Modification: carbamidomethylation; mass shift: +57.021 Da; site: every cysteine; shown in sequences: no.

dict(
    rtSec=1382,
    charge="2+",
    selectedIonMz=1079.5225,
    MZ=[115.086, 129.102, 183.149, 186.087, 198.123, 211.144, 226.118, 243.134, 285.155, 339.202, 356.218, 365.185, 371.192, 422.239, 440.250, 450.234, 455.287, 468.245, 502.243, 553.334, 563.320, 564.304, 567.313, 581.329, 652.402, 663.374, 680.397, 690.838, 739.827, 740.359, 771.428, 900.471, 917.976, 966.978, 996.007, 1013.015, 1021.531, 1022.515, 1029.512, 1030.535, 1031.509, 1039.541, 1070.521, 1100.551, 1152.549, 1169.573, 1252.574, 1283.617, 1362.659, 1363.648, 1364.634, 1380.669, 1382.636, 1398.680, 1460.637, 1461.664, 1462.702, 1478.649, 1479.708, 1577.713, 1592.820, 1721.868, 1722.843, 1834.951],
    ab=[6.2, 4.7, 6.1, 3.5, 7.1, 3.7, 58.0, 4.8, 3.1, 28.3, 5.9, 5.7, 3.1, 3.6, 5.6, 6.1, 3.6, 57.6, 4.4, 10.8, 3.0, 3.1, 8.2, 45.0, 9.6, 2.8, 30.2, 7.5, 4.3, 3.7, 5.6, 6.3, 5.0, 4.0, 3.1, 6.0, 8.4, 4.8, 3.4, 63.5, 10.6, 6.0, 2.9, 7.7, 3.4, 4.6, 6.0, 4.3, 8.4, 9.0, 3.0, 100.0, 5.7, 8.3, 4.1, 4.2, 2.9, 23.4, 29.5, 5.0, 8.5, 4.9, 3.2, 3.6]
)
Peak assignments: 129.102 y1-H2O | 198.123 a2 | 226.118 b2 | 243.134 int LE | 339.202 b3 | 356.218 int LEI | 365.185 y3 | 371.192 int QLE | 440.250 a4 | 450.234 b4-H2O | 455.287 int LEIV | 468.245 b4 | 502.243 y4 | 553.334 a5 | 563.320 b5-H2O | 564.304 b5-NH3 | 581.329 b5 | 652.402 a6 | 663.374 b6-NH3 | 680.397 b6 | 690.838 y12-H3PO4++ | 739.827 y12++ | 771.428 y6 | 900.471 y7 | 917.976 y16-H3PO4++ | 1029.512 y8 | 1030.535 precursor-H3PO4++ | 1070.521 precursor-H2O++ | 1100.551 y9 | 1169.573 y10-H3PO4 | 1283.617 y11-H3PO4 | 1380.669 y12-H3PO4 | 1460.637 y12-H2O | 1478.649 y12 | 1577.713 y13 | 1592.820 y14-H3PO4 | 1721.868 y15-H3PO4 | 1834.951 y16-H3PO4
Likeliest peptide: PQLEIVPNS(ph)AEERLHSMK
Confidence in the match: 99%
Modified residues: phosphorylation on S9 | Molecular formula: C89H149N26O32PS | Calculated mass: 2157.0290 Da | Precursor mass error: +0.7 ppm | Share of listed intensity explained: 77% | Bonds covered: 11 of 17 | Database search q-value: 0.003 | Species: Bos taurus | Termini: one end was not made by the enzyme | Residues whose order the peaks leave open: P1-Q2, P7-S9, R13-L14, S16-K18

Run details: Sample species: Homo sapiens. Sample conditions: material: ancient tooth. The peptides come from proteins digested with trypsin. The instrument was Orbitrap Exploris 480.